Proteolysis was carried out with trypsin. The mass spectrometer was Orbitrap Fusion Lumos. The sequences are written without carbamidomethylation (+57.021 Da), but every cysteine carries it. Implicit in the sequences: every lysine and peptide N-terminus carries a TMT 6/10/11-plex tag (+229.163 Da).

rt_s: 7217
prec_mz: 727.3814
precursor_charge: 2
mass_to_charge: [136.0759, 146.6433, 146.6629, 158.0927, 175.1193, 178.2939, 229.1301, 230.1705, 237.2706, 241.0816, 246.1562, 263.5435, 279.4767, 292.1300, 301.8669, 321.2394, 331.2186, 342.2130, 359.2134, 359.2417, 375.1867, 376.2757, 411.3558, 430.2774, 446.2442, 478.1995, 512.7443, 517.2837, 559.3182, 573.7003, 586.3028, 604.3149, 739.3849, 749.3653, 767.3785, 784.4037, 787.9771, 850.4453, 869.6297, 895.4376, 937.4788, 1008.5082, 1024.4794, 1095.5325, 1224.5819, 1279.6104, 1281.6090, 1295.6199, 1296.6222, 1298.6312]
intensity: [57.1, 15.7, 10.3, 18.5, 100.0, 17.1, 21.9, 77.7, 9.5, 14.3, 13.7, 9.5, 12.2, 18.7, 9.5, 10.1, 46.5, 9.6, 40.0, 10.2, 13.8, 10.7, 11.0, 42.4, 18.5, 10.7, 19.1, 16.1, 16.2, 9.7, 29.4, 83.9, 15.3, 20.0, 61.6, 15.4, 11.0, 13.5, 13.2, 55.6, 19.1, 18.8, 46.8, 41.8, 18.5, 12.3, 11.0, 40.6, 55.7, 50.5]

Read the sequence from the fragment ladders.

Since the precursor at m/z 727.3814 has charge 2+, its neutral mass is 1452.748 Da.

y ladder, read from the C-terminal end, beginning with water plus a proton (19.018):
y1 175.1193: +156.1015 = R
y2 246.1562: +71.0369 = A
y3 359.2417: +113.0855 = L/I
y4 430.2774: +71.0357 = A
y5 559.3182: +129.0408 = E
y7 850.4453: +291.1271 = possibly Q + Y
y8 937.4788: +87.0335 = S
y9 1008.5082: +71.0294 = A
Last y ion to MH+: 445.25 = possibly D + T, or E + S, after taking off the terminal +229.16

b-ion ladder, read starting at the N-terminus, from a single proton (1.007):
b1 359.2134: +358.2061 = E with the terminal +229.16
b2 446.2442: +87.0308 = S
b3 517.2837: +71.0395 = A
b4 604.3149: +87.0312 = S
b5 767.3785: +163.0636 = Y
b6 895.4376: +128.0591 = Q
b7 1024.4794: +129.0418 = E

With a calculated mass of 1452.741 Da, ESASYQEALAR is the matched peptide. Note that the steps do not separate L from I.

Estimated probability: 0.99
Identified fragments: 175.1193 y1, 246.1562 y2, 359.2417 y3, 430.2774 y4, 559.3182 y5, 850.4453 y7, 937.4788 y8, 1008.5082 y9, 359.2134 b1, 446.2442 b2, 517.2837 b3, 604.3149 b4, 767.3785 b5, 895.4376 b6, 1024.4794 b7, 158.0927 y1-NH3, 229.1301 y2-NH3, 342.2130 y3-NH3, 586.3028 b4-H2O, 749.3653 b5-H2O, 331.2186 a1, 739.3849 a5, 292.1300 internal YQ, 136.0759 immonium Y, 230.1705 tag ion